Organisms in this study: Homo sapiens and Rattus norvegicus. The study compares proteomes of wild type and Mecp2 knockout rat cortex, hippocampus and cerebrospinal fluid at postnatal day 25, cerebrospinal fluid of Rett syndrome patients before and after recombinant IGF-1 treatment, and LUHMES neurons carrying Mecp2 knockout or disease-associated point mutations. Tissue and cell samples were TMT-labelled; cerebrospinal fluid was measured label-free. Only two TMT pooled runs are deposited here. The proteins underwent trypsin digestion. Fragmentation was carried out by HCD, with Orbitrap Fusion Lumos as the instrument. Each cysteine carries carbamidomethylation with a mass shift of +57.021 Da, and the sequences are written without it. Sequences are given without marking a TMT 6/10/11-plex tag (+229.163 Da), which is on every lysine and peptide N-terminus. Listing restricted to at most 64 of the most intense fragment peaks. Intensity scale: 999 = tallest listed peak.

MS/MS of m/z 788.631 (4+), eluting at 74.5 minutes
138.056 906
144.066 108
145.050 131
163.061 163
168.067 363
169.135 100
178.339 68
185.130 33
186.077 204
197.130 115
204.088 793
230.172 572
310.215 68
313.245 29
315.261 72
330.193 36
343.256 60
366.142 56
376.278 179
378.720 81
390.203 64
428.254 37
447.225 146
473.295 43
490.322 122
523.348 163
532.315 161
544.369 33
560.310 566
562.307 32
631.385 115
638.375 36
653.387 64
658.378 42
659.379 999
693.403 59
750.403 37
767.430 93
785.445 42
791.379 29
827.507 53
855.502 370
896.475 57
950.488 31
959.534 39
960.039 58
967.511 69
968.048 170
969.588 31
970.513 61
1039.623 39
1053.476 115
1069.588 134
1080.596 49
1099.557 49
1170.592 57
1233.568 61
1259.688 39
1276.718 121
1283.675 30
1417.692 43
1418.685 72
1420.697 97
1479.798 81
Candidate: CGLVPVLAENYN(HexNAc2Hex5)K (strong)
Formula: C127[13C]8H221N21[15N]2O59S | Theoretical neutral mass: 3150.4930 Da | Observed mass: 3150.495 Da | Order not shown by the fragments: P5-V6
Ions assigned: b4 659.379 | HexNAc fragment oxonium 138.056 | HexNAc oxonium 204.088 | cleaved tag 230.172 | b3 560.310 | b6 855.502 | HexNAc-2H2O oxonium 168.067 | HexNAc-H2O oxonium 186.077 | y1 376.278 | Y0++ 968.048 | a3 532.315 | b2 447.225 | Y1++ 1069.588 | y2 490.322 | y9 1276.718 | int(VP) 197.130 | a4 631.385 | HexNAc fragment oxonium 144.066 | int(VP-CO) 169.135 | y4 767.430 | y6 967.511 | int(LVP) 310.215 | y3 653.387 | b1 390.203 | y5 896.475 | HexHexNAc oxonium 366.142 | a6 827.507 | y7 1080.596 | y2-NH3 473.295 | b8 1039.623 | y9-NH3 1259.688 | y4-NH3 750.403 | int(LA) 185.130 | y6-NH3 950.488